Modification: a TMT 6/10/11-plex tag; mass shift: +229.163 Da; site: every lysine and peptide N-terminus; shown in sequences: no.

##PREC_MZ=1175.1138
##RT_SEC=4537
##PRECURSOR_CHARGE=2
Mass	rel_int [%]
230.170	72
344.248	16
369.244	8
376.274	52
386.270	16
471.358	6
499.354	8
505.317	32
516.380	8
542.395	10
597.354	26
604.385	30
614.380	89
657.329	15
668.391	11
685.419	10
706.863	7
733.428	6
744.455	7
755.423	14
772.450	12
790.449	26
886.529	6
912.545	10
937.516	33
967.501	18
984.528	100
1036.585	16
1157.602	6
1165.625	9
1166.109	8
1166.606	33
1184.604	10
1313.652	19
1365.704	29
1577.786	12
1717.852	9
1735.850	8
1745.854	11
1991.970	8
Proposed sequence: RIDASPDAEEVFGEVEK
Confidence in the match: very high, 99%
Calculated mass: 2348.2266 Da; Bonds covered: 14 of 16; Measured neutral mass: 2348.213 Da; Order taken from the database: P6-D7, A8-E9
Peak labels:
230.170,tag ion
376.274,y(1)
386.270,b(1)
471.358,a(2)
499.354,b(2)
505.317,y(2)
597.354,b(3)-NH3
604.385,y(3)
614.380,b(3)
657.329,b(10)++
668.391,b(4)-NH3
685.419,b(4)
706.863,b(11)++
733.428,y(4)
744.455,a(5)
755.423,b(5)-NH3
772.450,b(5)
790.449,y(5)
937.516,y(6)
967.501,b(7)-NH3
984.528,b(7)
1036.585,y(7)
1165.625,y(8)
1166.109,precursor-H2O++
1166.606,precursor-NH3++
1184.604,b(9)
1313.652,b(10)
1365.704,y(10)
1577.786,y(12)
1717.852,y(14)-H2O
1735.850,y(14)
1745.854,b(14)

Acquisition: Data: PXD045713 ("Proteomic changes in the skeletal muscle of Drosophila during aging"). Sample from Drosophila melanogaster. Protease for the digest: trypsin. Instrument = Orbitrap Fusion; fragmentation = HCD.